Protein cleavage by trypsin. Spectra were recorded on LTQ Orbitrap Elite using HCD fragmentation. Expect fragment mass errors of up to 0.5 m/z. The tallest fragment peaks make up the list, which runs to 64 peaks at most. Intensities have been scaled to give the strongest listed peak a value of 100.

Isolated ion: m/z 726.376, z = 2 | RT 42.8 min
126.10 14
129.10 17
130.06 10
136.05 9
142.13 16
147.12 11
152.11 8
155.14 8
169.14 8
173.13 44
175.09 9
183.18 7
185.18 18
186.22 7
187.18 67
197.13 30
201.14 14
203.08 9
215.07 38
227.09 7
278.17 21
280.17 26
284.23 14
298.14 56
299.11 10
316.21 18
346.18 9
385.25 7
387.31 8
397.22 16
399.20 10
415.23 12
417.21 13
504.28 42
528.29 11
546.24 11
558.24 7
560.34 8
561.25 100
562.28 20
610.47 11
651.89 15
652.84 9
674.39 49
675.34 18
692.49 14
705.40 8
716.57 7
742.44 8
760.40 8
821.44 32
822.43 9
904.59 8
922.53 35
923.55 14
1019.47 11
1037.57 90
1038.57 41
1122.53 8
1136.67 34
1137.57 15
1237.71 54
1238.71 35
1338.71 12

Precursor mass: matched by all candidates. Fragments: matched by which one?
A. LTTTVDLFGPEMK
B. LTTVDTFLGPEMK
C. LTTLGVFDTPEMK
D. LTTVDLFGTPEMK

B fits best. Matched b and y ions: 11 for A, 14 for B, 8 for C and 11 for D.

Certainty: 99%
Interpreted peaks: y1-H2O at 129.10; y1 at 147.12; a2 at 187.18; b2-H2O at 197.13; b2 at 215.07; y2 at 278.17; b3-H2O at 298.14; b3 at 316.21; a4 at 387.31; b4-H2O at 397.22; b4 at 415.23; y4 at 504.28; y5 at 561.25; y5 13C at 562.28; y11-H2O++ at 610.47; y6 at 674.39; y6 13C at 675.34; b7-H2O at 760.40; y7 at 821.44; y7 13C at 822.43; y8-H2O at 904.59; y8 at 922.53; y8 13C at 923.55; y9-H2O at 1019.47; y9 at 1037.57; y9 13C at 1038.57; y10 at 1136.67; y10 13C at 1137.57; y11 at 1237.71; y11 13C at 1238.71; y12 at 1338.71